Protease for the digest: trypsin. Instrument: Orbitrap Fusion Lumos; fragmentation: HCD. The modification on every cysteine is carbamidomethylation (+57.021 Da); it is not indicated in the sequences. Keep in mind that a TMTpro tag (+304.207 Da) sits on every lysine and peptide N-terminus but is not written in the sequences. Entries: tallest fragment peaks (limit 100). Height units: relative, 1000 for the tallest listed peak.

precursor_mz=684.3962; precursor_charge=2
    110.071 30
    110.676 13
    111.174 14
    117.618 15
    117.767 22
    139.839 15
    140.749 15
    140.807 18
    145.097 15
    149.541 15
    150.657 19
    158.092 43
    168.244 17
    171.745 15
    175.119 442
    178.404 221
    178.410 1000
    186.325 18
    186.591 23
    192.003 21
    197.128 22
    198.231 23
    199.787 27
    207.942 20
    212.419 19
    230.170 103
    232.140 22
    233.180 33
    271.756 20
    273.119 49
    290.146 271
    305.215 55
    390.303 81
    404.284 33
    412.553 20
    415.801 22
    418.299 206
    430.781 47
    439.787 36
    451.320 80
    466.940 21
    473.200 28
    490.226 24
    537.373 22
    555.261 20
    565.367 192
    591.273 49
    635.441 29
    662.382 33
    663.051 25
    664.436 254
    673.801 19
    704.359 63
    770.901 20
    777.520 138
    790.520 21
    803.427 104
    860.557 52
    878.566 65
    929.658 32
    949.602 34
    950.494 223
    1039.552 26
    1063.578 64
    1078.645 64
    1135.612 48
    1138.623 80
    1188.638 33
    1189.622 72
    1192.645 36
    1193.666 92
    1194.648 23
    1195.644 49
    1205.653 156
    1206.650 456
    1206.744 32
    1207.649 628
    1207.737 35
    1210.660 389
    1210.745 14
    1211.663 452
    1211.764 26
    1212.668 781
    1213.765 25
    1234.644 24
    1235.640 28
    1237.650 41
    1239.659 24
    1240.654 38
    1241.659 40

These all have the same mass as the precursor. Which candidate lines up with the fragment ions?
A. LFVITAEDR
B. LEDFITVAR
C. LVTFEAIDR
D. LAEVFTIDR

A = LFVITAEDR.

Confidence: very strong, 99%
Assignments: {"158.092": "y1-NH3", "175.119": "y1", "273.119": "y2-NH3", "290.146": "y2", "305.215": "cleaved tag", "390.303": "a1", "418.299": "b1", "473.200": "y4-NH3", "490.226": "y4", "537.373": "a2", "565.367": "b2", "591.273": "y5", "664.436": "b3", "704.359": "y6", "777.520": "b4", "803.427": "y7", "860.557": "b5-H2O", "878.566": "b5", "949.602": "b6", "950.494": "y8", "1078.645": "b7", "1193.666": "b8"}